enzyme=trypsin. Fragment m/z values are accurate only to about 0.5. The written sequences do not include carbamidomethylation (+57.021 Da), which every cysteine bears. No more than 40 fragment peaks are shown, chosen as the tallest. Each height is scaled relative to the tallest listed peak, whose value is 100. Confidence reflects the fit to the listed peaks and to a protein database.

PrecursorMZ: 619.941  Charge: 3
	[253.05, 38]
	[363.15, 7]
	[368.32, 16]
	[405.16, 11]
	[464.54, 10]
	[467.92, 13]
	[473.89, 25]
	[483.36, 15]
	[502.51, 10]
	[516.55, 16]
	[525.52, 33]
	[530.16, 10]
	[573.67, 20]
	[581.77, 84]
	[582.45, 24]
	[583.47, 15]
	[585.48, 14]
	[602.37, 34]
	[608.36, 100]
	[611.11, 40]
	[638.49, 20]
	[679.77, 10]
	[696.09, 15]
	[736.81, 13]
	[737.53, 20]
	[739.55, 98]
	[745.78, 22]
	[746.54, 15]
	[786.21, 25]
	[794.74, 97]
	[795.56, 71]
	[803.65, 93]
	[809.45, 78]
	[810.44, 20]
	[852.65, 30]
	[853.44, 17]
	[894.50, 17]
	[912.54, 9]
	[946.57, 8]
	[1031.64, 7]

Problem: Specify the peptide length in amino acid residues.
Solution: 16 residues in total.

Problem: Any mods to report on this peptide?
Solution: Yes, it carries a heavy SILAC label on K16.

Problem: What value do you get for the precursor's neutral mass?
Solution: Taking the proton mass 1.00728 off the m/z and then multiplying by 3 gives 1856.801 Da.

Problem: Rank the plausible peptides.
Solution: DHQSDESIHPNDDVNK[Label:13C(6)15N(2)]
Confidence: 99%

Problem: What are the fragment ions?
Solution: b2 = 253.05 | b3-H2O = 363.15 | y3 = 368.32 | y7^2+ = 405.16 | y12^3+ = 464.54 | y8^2+ = 473.89 | y4 = 483.36 | b9-H2O^2+ = 516.55 | b9^2+ = 525.52 | y9^2+ or y14-H2O^3+ = 530.16 | b10^2+ or y10^2+ = 573.67 | y15^3+ = 581.77 | y11^2+ = 638.49 | y12^2+ = 696.09 | b13-H2O^2+ = 736.81 | y13^2+ = 739.55 | b13^2+ = 745.78 | y14^2+ = 803.65 | y7 = 809.45 | y7 M+1 = 810.44 | b15^2+ = 852.65 | b8-H2O = 894.50 | b8 = 912.54 | y8 = 946.57 | b9-H2O = 1031.64

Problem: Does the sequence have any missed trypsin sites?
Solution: Missed sites: 0.

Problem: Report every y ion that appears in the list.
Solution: y3, y4, y7, y8, y11, y12, y13, y14 and y15.

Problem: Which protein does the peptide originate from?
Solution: Fumarate hydratase class II (fumC, A0A0H3K979), residues 119 to 134.

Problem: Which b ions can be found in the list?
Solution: b2, b8, b9, b13 and b15.